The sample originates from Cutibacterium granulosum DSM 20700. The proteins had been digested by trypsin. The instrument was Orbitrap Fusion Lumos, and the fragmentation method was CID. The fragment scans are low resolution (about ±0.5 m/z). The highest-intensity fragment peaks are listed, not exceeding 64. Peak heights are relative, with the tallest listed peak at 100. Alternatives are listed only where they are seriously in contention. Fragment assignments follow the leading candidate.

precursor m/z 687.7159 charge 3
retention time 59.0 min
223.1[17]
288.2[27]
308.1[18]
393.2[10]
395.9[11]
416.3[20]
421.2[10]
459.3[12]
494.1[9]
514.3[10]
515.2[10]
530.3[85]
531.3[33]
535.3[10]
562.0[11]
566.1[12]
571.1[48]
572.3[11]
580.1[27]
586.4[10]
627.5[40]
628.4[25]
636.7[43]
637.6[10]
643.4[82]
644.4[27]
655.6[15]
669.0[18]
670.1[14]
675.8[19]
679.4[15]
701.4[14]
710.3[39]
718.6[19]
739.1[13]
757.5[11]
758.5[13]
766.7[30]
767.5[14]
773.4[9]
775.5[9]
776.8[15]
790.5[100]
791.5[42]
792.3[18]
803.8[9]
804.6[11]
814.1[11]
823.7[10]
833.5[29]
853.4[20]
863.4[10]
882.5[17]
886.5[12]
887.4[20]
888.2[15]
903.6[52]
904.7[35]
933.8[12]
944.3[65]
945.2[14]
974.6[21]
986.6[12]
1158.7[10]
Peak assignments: 288.2 = y(2) +LR | 416.3 = y(3) +Q | 530.3 = y(4) +N | 643.4 = y(5) +I | 790.5 = y(6) +F | 395.9 = y(6)^2 | 903.6 = y(7) +I | 974.6 = y(8) +A | 459.3 = b(5) | 572.3 = b(6) +L | 986.6 = b(11) | 494.1 = b(11)^2 | 636.7 = b(14)^2 +TAI | 710.3 = b(15)^2 +F | 766.7 = b(16)^2 +I | 823.7 = b(17)^2 +N | 887.4 = b(18)^2 +Q | 944.3 = b(19)^2 +L | 886.5 = y(7)-17 | 535.3 = b(12)-18^2 | 627.5 = b(14)-18^2 | 580.1 = b(13)^2 or y(10)-18^2 | 757.5 = b(16)-18^2 or b(8) | 1158.7 = b(13) or y(10)-18 | 531.3 = y(4) iso1 | 644.4 = y(5) iso1 | 791.5 = y(6) iso1 | 904.7 = y(7) iso1
Likeliest peptide: KMAGALNAAGTTAIFINQLR [0.99]
Chemical formula: C90H153N27O26S
Theoretical neutral mass: 2060.1201 Da
Error: +2.8 ppm
Bonds covered: 11 of 19
From protein: Protein RecA (recA, U1F303)
Protein's organism: Cutibacterium granulosum